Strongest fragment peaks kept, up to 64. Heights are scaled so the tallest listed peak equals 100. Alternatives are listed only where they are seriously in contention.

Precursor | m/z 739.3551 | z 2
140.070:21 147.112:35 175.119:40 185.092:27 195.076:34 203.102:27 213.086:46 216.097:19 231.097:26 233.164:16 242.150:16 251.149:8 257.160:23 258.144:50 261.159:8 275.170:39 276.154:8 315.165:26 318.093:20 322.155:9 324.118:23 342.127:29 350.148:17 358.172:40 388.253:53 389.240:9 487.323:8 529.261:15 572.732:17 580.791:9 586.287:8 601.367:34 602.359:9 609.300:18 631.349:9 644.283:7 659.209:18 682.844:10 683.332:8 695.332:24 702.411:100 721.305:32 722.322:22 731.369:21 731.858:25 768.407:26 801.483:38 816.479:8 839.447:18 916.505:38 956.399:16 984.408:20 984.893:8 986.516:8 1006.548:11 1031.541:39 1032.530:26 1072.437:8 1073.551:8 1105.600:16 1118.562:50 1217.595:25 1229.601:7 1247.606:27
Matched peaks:
m/z 147.112: y1+
m/z 203.102: a2+
m/z 213.086: b2-H2O+
m/z 216.097: internal TN
m/z 231.097: b2+
m/z 242.150: internal IQ
m/z 257.160: y2-H2O+
m/z 258.144: y2-NH3+
m/z 275.170: y2+
m/z 315.165: internal VTN
m/z 318.093: internal SDD
m/z 342.127: b3-H2O+
m/z 388.253: y3+
m/z 487.323: y4+
m/z 601.367: y5+
m/z 659.209: b6-H2O+
m/z 702.411: y6+
m/z 801.483: y7+
m/z 916.505: y8+
m/z 1031.541: y9+
m/z 1072.437: b10-H2O+
m/z 1118.562: y10+
m/z 1229.601: y11-H2O+
m/z 1247.606: y11+
Top hit: ETESDDVTNVIQK, confident, 99%
Precursor mass error: +0.9 ppm | Share of listed intensity explained: 53% | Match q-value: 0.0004

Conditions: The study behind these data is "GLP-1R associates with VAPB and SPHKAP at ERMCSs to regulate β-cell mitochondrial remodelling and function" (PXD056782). The analysed material came from Rattus norvegicus. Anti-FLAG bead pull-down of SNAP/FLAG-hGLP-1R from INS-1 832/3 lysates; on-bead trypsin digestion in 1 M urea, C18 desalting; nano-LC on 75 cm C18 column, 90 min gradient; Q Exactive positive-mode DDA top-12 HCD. Recorded for this sample: material: beta cell line (insulinoma cells); extract: anti-FLAG co-immunoprecipitate, on-bead tryptic digest. The enzyme used for digestion was trypsin. Run on Q Exactive, fragmented with HCD.